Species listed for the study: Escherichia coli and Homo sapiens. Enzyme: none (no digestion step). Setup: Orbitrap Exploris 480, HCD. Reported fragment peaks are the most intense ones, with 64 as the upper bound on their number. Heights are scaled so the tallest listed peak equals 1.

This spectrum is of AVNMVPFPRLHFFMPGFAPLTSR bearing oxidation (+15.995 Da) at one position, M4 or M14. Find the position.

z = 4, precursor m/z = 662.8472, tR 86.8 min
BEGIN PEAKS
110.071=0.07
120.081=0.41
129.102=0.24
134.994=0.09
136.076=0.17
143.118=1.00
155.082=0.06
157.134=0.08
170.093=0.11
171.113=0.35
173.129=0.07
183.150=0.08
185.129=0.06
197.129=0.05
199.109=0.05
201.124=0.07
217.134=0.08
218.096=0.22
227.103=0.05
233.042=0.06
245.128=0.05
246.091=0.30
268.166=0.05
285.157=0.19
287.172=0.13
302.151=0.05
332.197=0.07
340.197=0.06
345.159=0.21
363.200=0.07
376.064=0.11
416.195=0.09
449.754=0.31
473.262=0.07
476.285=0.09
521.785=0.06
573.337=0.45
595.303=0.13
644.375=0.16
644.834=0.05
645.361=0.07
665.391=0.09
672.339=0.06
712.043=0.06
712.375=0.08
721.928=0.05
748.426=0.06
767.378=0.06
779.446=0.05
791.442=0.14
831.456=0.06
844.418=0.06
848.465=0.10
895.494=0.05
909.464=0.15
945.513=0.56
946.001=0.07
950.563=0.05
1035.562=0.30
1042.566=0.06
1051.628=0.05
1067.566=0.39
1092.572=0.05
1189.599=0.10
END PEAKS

With the modification on M14 there is a fit to b(4) at 416.195, y(18)^3 at 712.043 and y(18)^2 at 1067.566; with it on M4 there is not. Position of the modification: M14. Written out: AVNMVPFPRLHFFM[Oxidation]PGFAPLTSR.

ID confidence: confident, 98%
Annotation: 110.071 imm H, 120.081 imm F, 143.118 a(2), 155.082 internal PG, 171.113 b(2), 197.129 internal VP, 218.096 internal NM-CO, 245.128 y(2)-NH3, 246.091 internal NM, 285.157 b(3), 287.172 y(5)^2, 302.151 internal PGF, 345.159 internal VNM, 363.200 y(3), 416.195 b(4), 473.262 y(9)^2, 476.285 y(4), 573.337 y(5), 644.375 y(6), 712.043 y(18)^3, 712.375 y(18)^3 M+1, 748.426 internal PFPRLH, 791.442 y(7), 848.465 y(8), 945.513 y(9), 1035.562 y(18)-CH4SO^2, 1067.566 y(18)^2